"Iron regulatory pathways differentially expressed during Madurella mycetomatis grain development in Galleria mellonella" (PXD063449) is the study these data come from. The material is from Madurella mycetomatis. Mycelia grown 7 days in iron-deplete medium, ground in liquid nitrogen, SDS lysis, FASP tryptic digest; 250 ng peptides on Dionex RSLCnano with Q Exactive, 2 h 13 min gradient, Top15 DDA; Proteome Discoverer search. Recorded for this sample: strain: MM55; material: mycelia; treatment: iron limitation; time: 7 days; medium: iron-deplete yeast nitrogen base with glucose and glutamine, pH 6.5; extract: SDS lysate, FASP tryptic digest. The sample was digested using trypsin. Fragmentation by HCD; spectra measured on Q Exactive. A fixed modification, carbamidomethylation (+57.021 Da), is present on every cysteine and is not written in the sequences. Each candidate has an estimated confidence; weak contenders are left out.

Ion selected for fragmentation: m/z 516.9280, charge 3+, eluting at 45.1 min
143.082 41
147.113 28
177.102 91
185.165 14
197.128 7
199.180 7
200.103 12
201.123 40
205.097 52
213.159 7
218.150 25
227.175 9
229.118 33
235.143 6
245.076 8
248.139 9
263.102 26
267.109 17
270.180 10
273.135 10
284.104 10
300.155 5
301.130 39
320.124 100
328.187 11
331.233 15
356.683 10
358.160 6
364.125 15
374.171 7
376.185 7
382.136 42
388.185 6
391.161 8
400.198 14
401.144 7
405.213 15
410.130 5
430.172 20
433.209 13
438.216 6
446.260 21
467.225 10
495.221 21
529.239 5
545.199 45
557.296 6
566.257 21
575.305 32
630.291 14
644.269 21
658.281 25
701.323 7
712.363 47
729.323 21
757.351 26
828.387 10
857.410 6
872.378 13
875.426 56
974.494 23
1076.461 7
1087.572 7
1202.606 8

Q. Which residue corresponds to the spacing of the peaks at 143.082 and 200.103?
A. That is a gap of 57.021, so it matches glycine (G) (residue mass 57.021).

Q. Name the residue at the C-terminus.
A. K, that is, lysine.

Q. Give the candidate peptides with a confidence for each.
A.
#1 AAGFDLVYHEDLAK (0.99)

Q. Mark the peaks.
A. 143.08 = b2 | 147.11 = y1 | 200.10 = b3 | 201.12 = y2-NH3 | 218.15 = y2 | 300.16 = internal-DLA | 320.12 = internal-GFD | 328.19 = internal-DLV | 331.23 = y3 | 356.68 = y6^2+ | 358.16 = internal-EDL | 364.13 = internal-HED-H2O | 376.19 = internal-FDL | 382.14 = internal-HED | 391.16 = internal-AGFD | 400.20 = internal-VYH | 430.17 = internal-YHE | 433.21 = internal-GFDL | 438.22 = y7^2+ | 446.26 = y4 | 495.22 = internal-HEDL | 529.24 = internal-VYHE | 545.20 = internal-YHED | 557.30 = y5-H2O | 575.31 = y5 | 712.36 = y6 | 857.41 = y7-H2O | 875.43 = y7 | 974.49 = y8 | 1087.57 = y9 | 1202.61 = y10

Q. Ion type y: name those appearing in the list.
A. y1, y2, y3, y4, y5, y6, y7, y8, y9 and y10.